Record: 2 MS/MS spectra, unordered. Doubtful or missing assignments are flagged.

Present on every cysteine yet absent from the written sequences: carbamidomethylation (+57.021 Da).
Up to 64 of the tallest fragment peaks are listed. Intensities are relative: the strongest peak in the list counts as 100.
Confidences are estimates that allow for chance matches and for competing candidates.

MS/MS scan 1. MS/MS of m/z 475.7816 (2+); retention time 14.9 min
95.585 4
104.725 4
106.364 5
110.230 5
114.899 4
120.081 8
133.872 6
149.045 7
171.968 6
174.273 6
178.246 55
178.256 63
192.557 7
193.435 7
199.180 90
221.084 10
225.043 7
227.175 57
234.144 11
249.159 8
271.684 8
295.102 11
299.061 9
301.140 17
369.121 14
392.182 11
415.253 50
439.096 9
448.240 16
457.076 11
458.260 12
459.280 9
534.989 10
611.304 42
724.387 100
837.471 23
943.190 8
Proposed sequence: LLVLDYSK (confidence 35%); alternatively LLLDSYVK (confidence 20%)
Ion assignments (first sequence):
95.585 4 n/a
104.725 4 n/a
106.364 5 n/a
110.230 5 n/a
114.899 4 n/a
120.081 8 n/a
133.872 6 n/a
149.045 7 n/a
171.968 6 n/a
174.273 6 n/a
178.246 55 n/a
178.256 63 n/a
192.557 7 n/a
193.435 7 n/a
199.180 90 a2+
221.084 10 n/a
225.043 7 n/a
227.175 57 b2+
234.144 11 y2+
249.159 8 n/a
271.684 8 n/a
295.102 11 n/a
299.061 9 n/a
301.140 17 n/a
369.121 14 n/a
392.182 11 int(LDY)
415.253 50 n/a
439.096 9 n/a
448.240 16 n/a
457.076 11 n/a
458.260 12 n/a
459.280 9 n/a
534.989 10 n/a
611.304 42 n/a
724.387 100 y6+
837.471 23 y7+
943.190 8 n/a

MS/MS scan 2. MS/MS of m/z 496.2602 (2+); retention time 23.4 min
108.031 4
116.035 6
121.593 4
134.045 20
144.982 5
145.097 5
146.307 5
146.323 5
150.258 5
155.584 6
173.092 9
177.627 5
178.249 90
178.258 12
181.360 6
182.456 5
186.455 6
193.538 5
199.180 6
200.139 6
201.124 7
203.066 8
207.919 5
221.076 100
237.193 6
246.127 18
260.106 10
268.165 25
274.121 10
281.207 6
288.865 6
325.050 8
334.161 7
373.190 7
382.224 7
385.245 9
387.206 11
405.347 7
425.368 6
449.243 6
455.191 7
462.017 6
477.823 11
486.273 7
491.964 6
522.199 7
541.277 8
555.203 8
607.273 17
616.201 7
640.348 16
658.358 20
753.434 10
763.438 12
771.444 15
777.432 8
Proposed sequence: ATLVCLISD (confidence 99%)
Theoretical neutral mass: 990.5056 Da
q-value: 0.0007
Ion assignments:
108.031 4 n/a
116.035 6 y1-H2O+
121.593 4 n/a
134.045 20 y1+
144.982 5 n/a
145.097 5 a2+
146.307 5 n/a
146.323 5 n/a
150.258 5 n/a
155.584 6 n/a
173.092 9 b2+
177.627 5 n/a
178.249 90 n/a
178.258 12 n/a
181.360 6 n/a
182.456 5 n/a
186.455 6 n/a
193.538 5 n/a
199.180 6 n/a
200.139 6 n/a
201.124 7 int(IS)
203.066 8 y2-H2O+
207.919 5 n/a
221.076 100 y2+
237.193 6 n/a
246.127 18 int(CL-CO)
260.106 10 int(VC)
268.165 25 b3-H2O+
274.121 10 int(CL)
281.207 6 n/a
288.865 6 n/a
325.050 8 n/a
334.161 7 y3+
373.190 7 int(LVC)
382.224 7 n/a
385.245 9 b4+
387.206 11 int(CLI)
405.347 7 n/a
425.368 6 n/a
449.243 6 n/a
455.191 7 n/a
462.017 6 n/a
477.823 11 n/a
486.273 7 int(LVCL)
491.964 6 n/a
522.199 7 n/a
541.277 8 n/a
555.203 8 n/a
607.273 17 y5+
616.201 7 n/a
640.348 16 b6-H2O+
658.358 20 b6+
753.434 10 b7-H2O+
763.438 12 n/a
771.444 15 b7+
777.432 8 n/a

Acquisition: The analysed material came from Homo sapiens. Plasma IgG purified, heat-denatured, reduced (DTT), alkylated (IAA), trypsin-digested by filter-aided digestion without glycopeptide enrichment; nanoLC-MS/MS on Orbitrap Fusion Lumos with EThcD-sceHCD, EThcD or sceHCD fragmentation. Peptides were generated by digestion with trypsin. Fragmentation by HCD; spectra measured on Orbitrap Fusion Lumos.